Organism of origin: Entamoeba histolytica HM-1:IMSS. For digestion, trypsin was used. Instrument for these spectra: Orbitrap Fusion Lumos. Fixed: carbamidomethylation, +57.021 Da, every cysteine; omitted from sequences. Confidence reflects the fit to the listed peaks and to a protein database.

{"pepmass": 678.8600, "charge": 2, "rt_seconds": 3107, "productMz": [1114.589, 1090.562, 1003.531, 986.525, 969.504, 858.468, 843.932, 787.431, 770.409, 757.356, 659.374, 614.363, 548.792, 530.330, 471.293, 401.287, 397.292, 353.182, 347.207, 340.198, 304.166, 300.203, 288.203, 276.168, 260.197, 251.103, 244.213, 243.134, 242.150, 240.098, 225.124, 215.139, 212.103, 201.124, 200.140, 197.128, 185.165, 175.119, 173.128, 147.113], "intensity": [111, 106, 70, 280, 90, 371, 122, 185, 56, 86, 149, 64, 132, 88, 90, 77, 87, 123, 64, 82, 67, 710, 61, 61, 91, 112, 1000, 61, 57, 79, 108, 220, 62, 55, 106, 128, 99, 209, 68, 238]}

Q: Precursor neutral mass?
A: It comes to 1355.705 Da, via (m/z − 1.00728) × 2.

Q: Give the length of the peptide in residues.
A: Residue count: 11.

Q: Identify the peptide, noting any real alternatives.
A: ELQQAQEELLR [99%]

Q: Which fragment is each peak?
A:
- 175.119: y1
- 215.139: a2
- 225.124: b2-H2O
- 243.134: b2
- 288.203: y2
- 353.182: b3-H2O
- 401.287: y3
- 530.330: y4
- 548.792: y9-H2O^2
- 659.374: y5
- 770.409: y6-NH3
- 787.431: y6
- 858.468: y7
- 969.504: y8-NH3
- 986.525: y8
- 1114.589: y9

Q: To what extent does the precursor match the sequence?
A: The calculated m/z is 678.8595, so the error is +0.7 ppm.